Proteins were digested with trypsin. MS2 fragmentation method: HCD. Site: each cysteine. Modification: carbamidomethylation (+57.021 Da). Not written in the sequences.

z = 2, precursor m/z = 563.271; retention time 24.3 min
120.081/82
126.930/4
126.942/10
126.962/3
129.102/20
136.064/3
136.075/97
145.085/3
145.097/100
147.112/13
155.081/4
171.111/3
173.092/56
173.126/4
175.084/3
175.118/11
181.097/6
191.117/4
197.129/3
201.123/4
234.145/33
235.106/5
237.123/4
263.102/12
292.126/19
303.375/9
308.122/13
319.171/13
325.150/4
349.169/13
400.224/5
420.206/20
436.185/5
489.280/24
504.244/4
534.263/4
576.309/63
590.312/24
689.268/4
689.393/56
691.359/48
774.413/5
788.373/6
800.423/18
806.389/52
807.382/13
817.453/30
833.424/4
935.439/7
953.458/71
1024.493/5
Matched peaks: 147.112 [y(1) +K]; 234.145 [y(2) +S]; 349.169 [y(3) +D]; 420.206 [y(4) +A]; 590.312 [y(6) +GI]; 691.359 [y(7) +T]; 806.389 [y(8) +D]; 953.458 [y(9) +F]; 1024.493 [y(10) +A]; 173.092 [b(2) +TA]; 129.102 [y(1)-H2O]; 788.373 [y(8)-H2O]; 935.439 [y(9)-H2O]; 155.081 [b(2)-H2O]; 145.097 [a(2)]; 171.111 [internal GI]; 235.106 [internal FD-CO]; 263.102 [internal FD]; 120.081 [imm F]
Candidate: TAFDTGIADSK
How sure: 90%
Alternatives: nothing close
Molecular formula: C48H76N12O19
Calculated mass: 1124.5350 Da
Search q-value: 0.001
Precursor neutral mass: 1124.527 Da